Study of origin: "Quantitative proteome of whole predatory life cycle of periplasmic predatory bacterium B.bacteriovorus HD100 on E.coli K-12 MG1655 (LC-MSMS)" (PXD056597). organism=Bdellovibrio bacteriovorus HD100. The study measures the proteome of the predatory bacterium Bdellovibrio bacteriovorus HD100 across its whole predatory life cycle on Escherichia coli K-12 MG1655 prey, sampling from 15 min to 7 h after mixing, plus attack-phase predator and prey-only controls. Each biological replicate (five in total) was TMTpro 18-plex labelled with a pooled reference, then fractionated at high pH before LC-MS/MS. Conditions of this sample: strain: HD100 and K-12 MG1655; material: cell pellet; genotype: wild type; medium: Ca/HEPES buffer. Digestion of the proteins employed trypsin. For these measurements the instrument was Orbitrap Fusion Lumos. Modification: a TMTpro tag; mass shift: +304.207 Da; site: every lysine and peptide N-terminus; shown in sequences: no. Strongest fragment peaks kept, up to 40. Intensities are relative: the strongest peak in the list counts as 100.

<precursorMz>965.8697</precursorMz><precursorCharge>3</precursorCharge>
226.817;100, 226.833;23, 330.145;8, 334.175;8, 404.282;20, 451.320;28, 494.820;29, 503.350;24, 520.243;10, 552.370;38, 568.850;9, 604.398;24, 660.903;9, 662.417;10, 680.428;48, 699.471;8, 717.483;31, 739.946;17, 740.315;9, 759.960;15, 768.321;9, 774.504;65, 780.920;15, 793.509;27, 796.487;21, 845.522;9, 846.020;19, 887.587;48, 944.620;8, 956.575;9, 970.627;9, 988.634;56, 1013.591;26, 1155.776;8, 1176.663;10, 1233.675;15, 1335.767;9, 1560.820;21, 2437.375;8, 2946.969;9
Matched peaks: int. GYI (334.175) | b1 (404.282) | y1 (451.320) | b2 (503.350) | y2 (552.370) | b3 (604.398) | y3-H2O (662.417) | y3 (680.428) | b4-H2O (699.471) | b4 (717.483) | b5 (774.504) | y11 2+ (780.920) | y4 (793.509) | b6 (887.587) | y5 (956.575) | b7-H2O (970.627) | b7 (988.634) | y6 (1013.591) | y7 (1176.663) | y8 (1233.675) | y11 (1560.820)
Possible sequences:
1) VVTLGITPSYPETGYGYIQTK: very strong
Modifications: only the fixed ones
Calculated monoisotopic mass: 2894.5927 Da
Error: -1.9 ppm
Explained intensity: 62%
Backbone bonds with an ion: 16 of 20
Order taken from the database: P8-Y10, P11-T13